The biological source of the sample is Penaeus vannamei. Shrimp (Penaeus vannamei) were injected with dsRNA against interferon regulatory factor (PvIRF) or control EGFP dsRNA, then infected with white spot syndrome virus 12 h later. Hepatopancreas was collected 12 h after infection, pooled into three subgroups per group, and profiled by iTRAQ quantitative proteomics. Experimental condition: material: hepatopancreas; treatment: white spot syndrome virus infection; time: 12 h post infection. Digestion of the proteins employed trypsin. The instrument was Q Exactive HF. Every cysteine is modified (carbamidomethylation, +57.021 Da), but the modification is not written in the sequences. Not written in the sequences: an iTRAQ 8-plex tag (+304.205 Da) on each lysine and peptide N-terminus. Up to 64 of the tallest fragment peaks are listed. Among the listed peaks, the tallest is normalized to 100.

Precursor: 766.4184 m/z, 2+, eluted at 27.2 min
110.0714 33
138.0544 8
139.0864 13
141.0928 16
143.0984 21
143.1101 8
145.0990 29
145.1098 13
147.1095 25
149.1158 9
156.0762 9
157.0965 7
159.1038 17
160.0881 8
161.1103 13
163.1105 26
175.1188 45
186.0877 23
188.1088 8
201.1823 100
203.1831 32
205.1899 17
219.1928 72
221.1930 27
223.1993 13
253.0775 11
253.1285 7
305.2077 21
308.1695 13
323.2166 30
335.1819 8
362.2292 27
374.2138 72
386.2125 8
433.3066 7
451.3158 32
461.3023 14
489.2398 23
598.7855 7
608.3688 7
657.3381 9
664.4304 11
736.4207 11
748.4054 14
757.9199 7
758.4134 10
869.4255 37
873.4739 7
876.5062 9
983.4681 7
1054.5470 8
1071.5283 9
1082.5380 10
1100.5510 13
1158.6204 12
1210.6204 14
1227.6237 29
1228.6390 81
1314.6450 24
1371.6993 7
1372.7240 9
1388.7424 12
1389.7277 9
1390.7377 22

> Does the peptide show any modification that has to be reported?
Yes, deamidation on N8.

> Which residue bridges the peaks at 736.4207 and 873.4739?
A gap of 137.0532 fits histidine (H), residue mass 137.0589.

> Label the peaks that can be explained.
175.1188 y1 | 374.2138 y4 | 489.2398 y5 | 1071.5283 y10 | 362.2292 b1 | 461.3023 b2 | 608.3688 b3 | 736.4207 b4 | 873.4739 b5 | 1158.6204 b8 | 433.3066 a2 | 308.1695 HAV internal | 110.0714 imm H

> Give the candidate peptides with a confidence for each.
GVFQHAVN(+0.98)GAAR [0.99]

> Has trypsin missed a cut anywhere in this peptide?
There are none.

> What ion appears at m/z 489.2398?
The ion y5 gives the peak at m/z 489.2398; it corresponds to the last 5 residues (NGAAR), charge 1+.